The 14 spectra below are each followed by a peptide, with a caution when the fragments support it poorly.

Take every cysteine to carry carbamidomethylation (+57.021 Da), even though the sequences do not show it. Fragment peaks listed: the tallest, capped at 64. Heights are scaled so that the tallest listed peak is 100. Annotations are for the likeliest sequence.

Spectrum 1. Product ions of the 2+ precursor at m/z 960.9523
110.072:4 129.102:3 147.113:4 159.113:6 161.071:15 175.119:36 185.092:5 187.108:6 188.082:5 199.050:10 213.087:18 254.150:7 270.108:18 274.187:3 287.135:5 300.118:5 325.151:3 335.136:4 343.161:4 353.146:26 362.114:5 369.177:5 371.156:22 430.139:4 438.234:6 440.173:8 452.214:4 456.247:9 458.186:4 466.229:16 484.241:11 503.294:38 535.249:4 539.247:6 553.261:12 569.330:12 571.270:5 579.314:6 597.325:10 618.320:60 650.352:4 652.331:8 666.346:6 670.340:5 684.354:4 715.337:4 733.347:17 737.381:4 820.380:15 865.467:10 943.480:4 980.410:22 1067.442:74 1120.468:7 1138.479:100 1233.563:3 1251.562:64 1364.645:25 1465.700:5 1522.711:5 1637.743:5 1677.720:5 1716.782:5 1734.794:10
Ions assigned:
y1: 175.119
y2: 274.187
y4: 503.294
y5: 618.320
y6: 733.347
y7: 820.380
y8: 980.410
y9: 1067.442
y10: 1138.479
y11: 1251.562
y12: 1364.645
y13: 1465.700
y14: 1522.711
y15: 1637.743
y16: 1734.794
b2: 187.108
b7: 670.340
y6-H2O: 715.337
y10-H2O: 1120.468
y11-H2O: 1233.563
y16-H2O: 1716.782
b6-H2O: 539.247
b7-H2O: 652.331
a2: 159.113
int SP: 185.092
int PD: 213.087
int PDG: 270.108
int SPD: 300.118
int PDGT: 371.156
int PDGTL: 484.241
int PDGTLL: 597.325
Proposed sequence: VSPDGTLLASCSN(deam)DQTVR
ID confidence: 0.99
Explained intensity: 73% | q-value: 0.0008 | Order not shown by the fragments: V1-S2, Q15-T16

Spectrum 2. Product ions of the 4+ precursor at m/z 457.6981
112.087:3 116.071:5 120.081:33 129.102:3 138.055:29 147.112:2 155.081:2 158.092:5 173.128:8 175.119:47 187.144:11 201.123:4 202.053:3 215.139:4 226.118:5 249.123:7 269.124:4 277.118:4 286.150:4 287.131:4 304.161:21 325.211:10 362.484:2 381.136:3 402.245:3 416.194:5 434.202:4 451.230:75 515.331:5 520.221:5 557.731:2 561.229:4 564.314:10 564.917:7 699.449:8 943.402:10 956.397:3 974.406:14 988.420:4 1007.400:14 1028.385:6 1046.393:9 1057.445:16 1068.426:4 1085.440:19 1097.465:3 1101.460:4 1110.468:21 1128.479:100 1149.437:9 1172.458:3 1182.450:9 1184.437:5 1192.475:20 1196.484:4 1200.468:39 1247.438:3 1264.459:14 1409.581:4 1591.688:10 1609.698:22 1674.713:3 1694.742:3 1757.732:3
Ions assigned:
y1: 175.119
y2: 304.161
y3: 451.230
y3++: 226.118
y4: 564.314
y11: 1409.581
y13: 1609.698
b11: 1264.459
y1-NH3: 158.092
y2-H2O: 286.150
y2-NH3: 287.131
y3-NH3: 434.202
y13-H2O: 1591.688
b2-CH4SO: 155.081
b11-CH4SO: 1200.468
b11-NH3: 1247.438
imm(R-NH3): 112.087
imm(F): 120.081
Proposed sequence: AM(ox)SIMNSFVNDIFER and a calcium ion in place of two protons (+37.947 Da), position not fixed by the fragments
ID confidence: 0.35
Runners-up: other, probability 0.65

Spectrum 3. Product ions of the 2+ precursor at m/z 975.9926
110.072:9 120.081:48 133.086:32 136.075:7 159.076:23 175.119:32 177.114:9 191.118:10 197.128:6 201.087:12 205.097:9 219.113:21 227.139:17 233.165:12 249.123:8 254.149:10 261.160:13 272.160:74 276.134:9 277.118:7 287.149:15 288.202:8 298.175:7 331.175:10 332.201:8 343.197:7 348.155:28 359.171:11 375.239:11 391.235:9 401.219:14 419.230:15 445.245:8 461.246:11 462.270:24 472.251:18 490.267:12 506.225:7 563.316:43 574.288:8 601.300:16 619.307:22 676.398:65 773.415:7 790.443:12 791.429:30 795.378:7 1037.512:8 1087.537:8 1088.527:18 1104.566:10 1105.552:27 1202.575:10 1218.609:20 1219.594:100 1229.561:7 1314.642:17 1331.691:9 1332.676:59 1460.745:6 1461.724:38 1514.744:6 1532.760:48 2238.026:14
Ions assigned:
y1: 175.119
y2: 288.202
y3: 375.239
y4: 462.270
y5: 563.316
y6: 676.398
y7: 791.429
y10: 1105.552
y11: 1219.594
y12: 1332.676
y13: 1461.724
y14: 1532.760
b2: 159.076
b3: 272.160
b4: 419.230
b5: 490.267
b6: 619.307
y4-NH3: 445.245
y7-H2O: 773.415
y10-H2O: 1087.537
y10-NH3: 1088.527
y11-NH3: 1202.575
y14-H2O: 1514.744
b3-H2O: 254.149
b4-H2O: 401.219
b5-H2O: 472.251
b6-H2O: 601.300
a4: 391.235
int FA-CO: 191.118
int AE: 201.087
int FA: 219.113
int LF-CO: 233.165
int LF: 261.160
int FAE: 348.155
imm(F): 120.081
Proposed sequence: SALFAEINQGEN(deam)ITSSLR
ID confidence: 0.95
Explained intensity: 75% | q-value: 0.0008 | Protein match: Adenylyl cyclase-associated protein (LOC118271515, A0A9R0D7G0) | Protein positions: 538-555 | Protein's organism: Spodoptera frugiperda | Order not shown by the fragments: S1-A2, Q9-E11

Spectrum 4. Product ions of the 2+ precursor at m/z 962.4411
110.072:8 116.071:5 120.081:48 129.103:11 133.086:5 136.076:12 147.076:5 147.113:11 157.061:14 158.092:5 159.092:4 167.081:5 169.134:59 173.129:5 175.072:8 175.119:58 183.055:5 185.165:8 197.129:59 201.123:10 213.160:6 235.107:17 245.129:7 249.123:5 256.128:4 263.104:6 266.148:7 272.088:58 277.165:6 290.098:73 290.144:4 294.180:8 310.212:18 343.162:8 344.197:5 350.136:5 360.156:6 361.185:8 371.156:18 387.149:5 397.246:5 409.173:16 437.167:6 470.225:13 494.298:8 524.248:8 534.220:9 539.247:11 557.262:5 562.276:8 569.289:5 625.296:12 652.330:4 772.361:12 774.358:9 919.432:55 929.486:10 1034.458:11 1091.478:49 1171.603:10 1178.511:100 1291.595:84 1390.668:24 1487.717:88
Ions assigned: nothing assigned
Proposed sequence: no confident match

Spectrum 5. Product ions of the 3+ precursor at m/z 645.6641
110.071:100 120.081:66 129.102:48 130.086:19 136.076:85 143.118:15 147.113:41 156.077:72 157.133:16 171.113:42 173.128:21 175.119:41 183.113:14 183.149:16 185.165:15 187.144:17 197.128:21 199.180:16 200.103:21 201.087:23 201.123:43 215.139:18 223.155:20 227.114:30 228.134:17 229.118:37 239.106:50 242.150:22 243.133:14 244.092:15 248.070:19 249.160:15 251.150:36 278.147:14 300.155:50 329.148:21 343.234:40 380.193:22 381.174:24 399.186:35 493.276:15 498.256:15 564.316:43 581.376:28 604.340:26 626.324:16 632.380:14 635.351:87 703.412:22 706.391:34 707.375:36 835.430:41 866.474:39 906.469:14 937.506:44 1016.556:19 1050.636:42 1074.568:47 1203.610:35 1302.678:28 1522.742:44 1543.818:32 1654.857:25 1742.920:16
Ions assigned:
y1: 156.077
y2: 227.114
y14: 1522.742
b2: 171.113
b3: 300.155
a2: 143.118
int AIG: 242.150
imm(H): 110.071
imm(F): 120.081
imm(Y): 136.076
Proposed sequence: IGELPPHIFAIGDNAYAH
ID confidence: 0.30
Runners-up: other, probability 0.70

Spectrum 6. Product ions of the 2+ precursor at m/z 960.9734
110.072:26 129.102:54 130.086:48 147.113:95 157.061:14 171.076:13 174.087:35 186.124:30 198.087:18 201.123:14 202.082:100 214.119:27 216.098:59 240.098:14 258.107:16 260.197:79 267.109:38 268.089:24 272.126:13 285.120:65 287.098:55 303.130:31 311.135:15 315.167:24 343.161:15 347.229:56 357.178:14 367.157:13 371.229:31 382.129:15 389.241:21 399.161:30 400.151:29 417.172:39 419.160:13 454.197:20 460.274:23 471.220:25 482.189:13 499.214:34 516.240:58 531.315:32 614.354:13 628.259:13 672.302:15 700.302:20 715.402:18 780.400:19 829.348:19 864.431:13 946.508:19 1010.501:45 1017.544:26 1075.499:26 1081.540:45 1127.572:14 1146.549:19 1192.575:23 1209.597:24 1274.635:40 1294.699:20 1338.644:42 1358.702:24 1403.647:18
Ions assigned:
y1: 147.113
y2: 260.197
y3: 347.229
y12: 1358.702
b3: 287.098
b6: 700.302
b7: 829.348
y1-H2O: 129.102
y1-NH3: 130.086
y12-CH4SO: 1294.699
int NDL: 343.161
imm(H): 110.072
Proposed sequence: GNDLYHEM(ox)IESGVISLK
ID confidence: 0.85
Runners-up: other, probability 0.15
Explained intensity: 27% | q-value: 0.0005 | Order not shown by the fragments: G1-D3, L4-Y5, M8-I14

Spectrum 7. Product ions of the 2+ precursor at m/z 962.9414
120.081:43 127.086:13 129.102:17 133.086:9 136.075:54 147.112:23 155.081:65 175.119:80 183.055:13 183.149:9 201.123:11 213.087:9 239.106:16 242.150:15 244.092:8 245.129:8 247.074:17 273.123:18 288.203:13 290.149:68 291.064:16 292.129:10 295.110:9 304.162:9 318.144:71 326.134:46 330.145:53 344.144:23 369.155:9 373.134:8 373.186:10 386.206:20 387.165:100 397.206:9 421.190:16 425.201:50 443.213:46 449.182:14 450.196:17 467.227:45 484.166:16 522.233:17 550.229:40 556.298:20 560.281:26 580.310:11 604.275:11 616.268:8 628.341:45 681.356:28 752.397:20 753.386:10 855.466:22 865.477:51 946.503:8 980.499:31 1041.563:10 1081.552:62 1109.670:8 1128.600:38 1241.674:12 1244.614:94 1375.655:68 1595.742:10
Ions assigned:
y1: 175.119
y2: 304.162
y3: 467.227
y4: 580.310
y5: 681.356
y6: 752.397
y7: 865.477
y8: 980.499
y9: 1081.552
y10: 1244.614
y11: 1375.655
y13: 1595.742
b3: 330.145
b4: 387.165
b5: 550.229
y3-NH3: 450.196
b4-H2O: 369.155
a5: 522.233
int PG-CO: 127.086
int PG: 155.081
int FP: 245.129
int YM: 295.110
int PGY: 318.144
int PGYM: 449.182
imm(F): 120.081
imm(Y): 136.075
Proposed sequence: (fo)-GFPGYMYTDLATIYER
ID confidence: 0.90
Explained intensity: 58% | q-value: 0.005 | Order not shown by the fragments: G1-P3

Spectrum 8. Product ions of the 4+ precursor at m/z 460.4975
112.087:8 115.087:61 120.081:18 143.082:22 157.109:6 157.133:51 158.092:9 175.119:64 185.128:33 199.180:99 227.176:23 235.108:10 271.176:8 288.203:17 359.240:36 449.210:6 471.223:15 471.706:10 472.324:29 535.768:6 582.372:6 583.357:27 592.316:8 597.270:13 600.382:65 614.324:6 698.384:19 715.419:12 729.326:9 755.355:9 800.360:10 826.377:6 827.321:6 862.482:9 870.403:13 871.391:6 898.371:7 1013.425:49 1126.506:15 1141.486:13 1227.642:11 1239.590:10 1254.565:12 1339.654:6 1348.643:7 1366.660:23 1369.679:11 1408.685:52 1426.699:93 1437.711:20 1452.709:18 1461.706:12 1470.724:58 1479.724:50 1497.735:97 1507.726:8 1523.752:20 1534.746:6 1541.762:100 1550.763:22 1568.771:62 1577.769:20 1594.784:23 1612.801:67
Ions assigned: nothing assigned
Proposed sequence: none found

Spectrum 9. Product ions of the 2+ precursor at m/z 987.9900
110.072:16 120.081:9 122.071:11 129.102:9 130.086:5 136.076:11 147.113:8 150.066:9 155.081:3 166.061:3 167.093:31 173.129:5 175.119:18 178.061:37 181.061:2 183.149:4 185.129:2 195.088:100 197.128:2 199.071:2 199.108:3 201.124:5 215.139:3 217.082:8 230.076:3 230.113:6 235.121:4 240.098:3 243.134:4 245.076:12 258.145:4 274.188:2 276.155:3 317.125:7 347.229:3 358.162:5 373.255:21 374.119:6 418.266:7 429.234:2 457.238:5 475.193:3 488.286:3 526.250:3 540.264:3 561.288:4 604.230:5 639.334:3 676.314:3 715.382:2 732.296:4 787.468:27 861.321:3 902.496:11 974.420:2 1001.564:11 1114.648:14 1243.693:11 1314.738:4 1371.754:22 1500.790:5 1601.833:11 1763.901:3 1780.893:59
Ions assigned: nothing assigned
Proposed sequence: not identified

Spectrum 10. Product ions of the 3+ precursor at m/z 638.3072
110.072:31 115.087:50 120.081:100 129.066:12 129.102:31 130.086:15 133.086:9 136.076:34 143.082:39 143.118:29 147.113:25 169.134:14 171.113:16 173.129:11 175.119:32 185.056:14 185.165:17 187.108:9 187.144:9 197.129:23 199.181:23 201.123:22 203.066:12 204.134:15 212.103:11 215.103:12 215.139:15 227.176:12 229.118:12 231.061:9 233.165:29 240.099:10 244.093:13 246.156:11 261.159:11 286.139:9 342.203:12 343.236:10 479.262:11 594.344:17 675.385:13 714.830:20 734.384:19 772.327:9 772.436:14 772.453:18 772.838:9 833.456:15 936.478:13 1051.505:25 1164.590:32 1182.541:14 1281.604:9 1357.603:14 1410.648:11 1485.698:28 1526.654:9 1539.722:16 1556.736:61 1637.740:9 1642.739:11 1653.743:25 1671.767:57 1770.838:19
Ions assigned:
y1: 147.113
y2: 204.134
y11: 1182.541
y12: 1281.604
y14: 1485.698
y15: 1556.736
y16: 1671.767
y17: 1770.838
b2: 143.082
y1-H2O: 129.102
y1-NH3: 130.086
y2-NH3: 187.108
y15-NH3: 1539.722
y16-H2O: 1653.743
a2: 115.087
int AG: 129.066
int AV-CO: 143.118
int AV: 171.113
int VD: 215.103
int DAG: 244.093
int AVD: 286.139
imm(F): 120.081
Proposed sequence: AAVDAGFVANDLQIGQTGK plus a calcium ion in place of two protons (+37.947 Da), site not determined
ID confidence: 0.90

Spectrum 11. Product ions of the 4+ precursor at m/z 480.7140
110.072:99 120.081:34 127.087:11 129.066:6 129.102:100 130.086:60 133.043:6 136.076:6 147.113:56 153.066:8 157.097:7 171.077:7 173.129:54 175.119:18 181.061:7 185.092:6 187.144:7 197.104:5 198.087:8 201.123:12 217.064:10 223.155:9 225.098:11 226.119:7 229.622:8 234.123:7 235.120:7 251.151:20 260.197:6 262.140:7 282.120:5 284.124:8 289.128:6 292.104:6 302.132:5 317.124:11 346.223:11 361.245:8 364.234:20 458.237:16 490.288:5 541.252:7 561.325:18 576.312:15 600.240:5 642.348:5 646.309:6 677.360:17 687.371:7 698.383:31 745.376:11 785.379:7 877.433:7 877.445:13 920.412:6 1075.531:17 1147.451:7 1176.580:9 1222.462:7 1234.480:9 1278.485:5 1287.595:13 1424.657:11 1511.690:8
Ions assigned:
y1: 147.113
y2: 260.197
y3: 361.245
y4: 490.288
y5: 561.325
y6: 698.383
y11: 1287.595
y12: 1424.657
y13: 1511.690
b5++: 317.124
b10: 1222.462
y1-H2O: 129.102
y1-NH3: 130.086
b2-CH4SO: 198.087
int SHG: 282.120
int AET-H2O: 284.124
int AET: 302.132
imm(H): 110.072
imm(F): 120.081
imm(Y): 136.076
Proposed sequence: M(ox)NFSHGSH(ox)EYHAETIK
ID confidence: 0.45
Runners-up: other, probability 0.55

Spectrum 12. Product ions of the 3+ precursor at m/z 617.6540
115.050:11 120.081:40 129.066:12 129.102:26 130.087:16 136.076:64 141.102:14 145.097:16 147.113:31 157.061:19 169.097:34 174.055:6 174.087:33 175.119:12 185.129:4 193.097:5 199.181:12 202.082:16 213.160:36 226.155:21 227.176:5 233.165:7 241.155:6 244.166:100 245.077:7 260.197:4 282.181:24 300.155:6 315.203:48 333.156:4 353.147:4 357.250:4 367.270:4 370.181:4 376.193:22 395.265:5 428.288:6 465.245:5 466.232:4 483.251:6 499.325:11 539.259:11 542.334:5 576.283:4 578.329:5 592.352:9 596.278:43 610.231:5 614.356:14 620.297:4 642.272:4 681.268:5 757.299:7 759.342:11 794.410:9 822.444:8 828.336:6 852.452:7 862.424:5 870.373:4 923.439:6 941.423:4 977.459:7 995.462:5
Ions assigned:
y1: 147.113
y2: 244.166
y3: 315.203
y4: 428.288
y5: 499.325
y9: 995.462
b2: 202.082
b5: 483.251
y1-H2O: 129.102
y1-NH3: 130.087
y2-H2O: 226.155
y6-H2O: 620.297
y8-H2O: 862.424
y9-H2O: 977.459
b4-NH3: 353.147
b5-H2O: 465.245
b5-NH3: 466.232
b6-H2O: 578.329
a2: 174.087
int PA-CO: 141.102
int PA: 169.097
int AI: 185.129
int II-CO: 199.181
int II: 227.176
int DE: 245.077
int PAI: 282.181
int PAII: 395.265
int PAIIF: 542.334
imm(F): 120.081
Proposed sequence: NSPAIIFIDELDAIAPK, carrying an aluminium ion in place of three protons (+23.958 Da) at an undetermined site
ID confidence: 0.90

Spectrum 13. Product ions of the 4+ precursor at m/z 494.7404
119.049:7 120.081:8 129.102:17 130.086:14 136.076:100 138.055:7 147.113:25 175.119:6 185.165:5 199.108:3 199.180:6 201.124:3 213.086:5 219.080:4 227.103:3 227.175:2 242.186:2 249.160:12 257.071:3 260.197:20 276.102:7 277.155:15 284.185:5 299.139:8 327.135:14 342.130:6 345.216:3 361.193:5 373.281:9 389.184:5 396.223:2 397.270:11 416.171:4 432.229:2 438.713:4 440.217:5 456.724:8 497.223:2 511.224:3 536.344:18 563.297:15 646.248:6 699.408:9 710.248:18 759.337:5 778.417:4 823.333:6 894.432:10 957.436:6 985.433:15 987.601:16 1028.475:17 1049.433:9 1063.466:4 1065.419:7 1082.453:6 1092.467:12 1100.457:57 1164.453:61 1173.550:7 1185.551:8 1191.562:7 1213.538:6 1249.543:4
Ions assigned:
y1: 147.113
y2: 260.197
y3: 373.281
y4: 536.344
y5: 699.408
y9: 1191.562
b2: 219.080
b3: 276.102
b4: 389.184
b10: 1049.433
b11: 1164.453
y1-H2O: 129.102
y1-NH3: 130.086
y2-H2O: 242.186
y9-H2O: 1173.550
b5-CH4SO: 396.223
b10-CH4SO: 985.433
b11-CH4SO: 1100.457
b12-CH4SO: 1213.538
a4: 361.193
int LI-CO: 199.180
int PD: 213.086
int LI: 227.175
int LY-CO: 249.160
int LY: 277.155
int YY-CO: 299.139
int YY: 327.135
int LYY: 440.217
imm(Y): 136.076
Proposed sequence: AM(ox)GLAPDLPEDLYYLIK with a calcium ion in place of two protons (+37.947 Da); the site is not settled
ID confidence: 0.90
Protein match: Small ribosomal subunit protein uS15 (RpS13, Q962R6) | Protein positions: 77-93 | Protein's organism: Spodoptera frugiperda

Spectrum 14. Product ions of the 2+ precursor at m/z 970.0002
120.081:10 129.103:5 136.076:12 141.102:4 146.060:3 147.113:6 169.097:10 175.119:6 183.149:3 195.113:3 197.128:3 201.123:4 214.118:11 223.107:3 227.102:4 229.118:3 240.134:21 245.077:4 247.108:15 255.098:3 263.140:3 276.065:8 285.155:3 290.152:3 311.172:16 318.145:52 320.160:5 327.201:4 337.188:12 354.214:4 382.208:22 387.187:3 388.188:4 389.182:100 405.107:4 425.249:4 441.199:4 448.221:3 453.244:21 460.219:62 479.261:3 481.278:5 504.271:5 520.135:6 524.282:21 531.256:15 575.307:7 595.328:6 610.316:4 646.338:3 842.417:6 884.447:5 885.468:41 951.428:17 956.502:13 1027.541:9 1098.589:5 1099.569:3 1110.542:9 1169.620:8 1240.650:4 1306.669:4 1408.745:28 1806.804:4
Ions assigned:
y1: 147.113
y4: 504.271
y5: 575.307
y6: 646.338
y9: 885.468
y10: 956.502
y11: 1027.541
y12: 1098.589
y13: 1169.620
y14: 1240.650
y16: 1408.745
b2: 247.108
b3: 318.145
b4: 389.182
b5: 460.219
b6: 531.256
y1-H2O: 129.103
y3-H2O: 387.187
a3: 290.152
int AP-CO: 141.102
int AP: 169.097
int VE-CO: 201.123
int AAA: 214.118
int VE: 229.118
int AAP: 240.134
int AAAA: 285.155
int AAAP: 311.172
int PAAAA: 382.208
int PAAAAA: 453.244
int PAAAAV: 481.278
imm(F): 120.081
Proposed sequence: (fo)-FAAAAAPAAAAAAPAAAAVEEK
ID confidence: 0.90
Explained intensity: 74% | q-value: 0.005 | Protein match: 60S acidic ribosomal protein P0 (LOC118262435, Q8WQJ2) | Protein positions: 275-296 | Protein's organism: Spodoptera frugiperda | Order not shown by the fragments: F1-A2, P7-A8, P14-A16, V19-E21

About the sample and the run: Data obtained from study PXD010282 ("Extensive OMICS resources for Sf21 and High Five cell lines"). The study covers Spodoptera frugiperda and Trichoplusia ni. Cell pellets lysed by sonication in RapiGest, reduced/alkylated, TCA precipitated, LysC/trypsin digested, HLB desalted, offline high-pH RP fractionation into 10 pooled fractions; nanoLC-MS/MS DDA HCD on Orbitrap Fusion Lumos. Protease used: trypsin. Peaks come from MaxQuant's processed lists, in which most multiply charged fragments are given as 1+.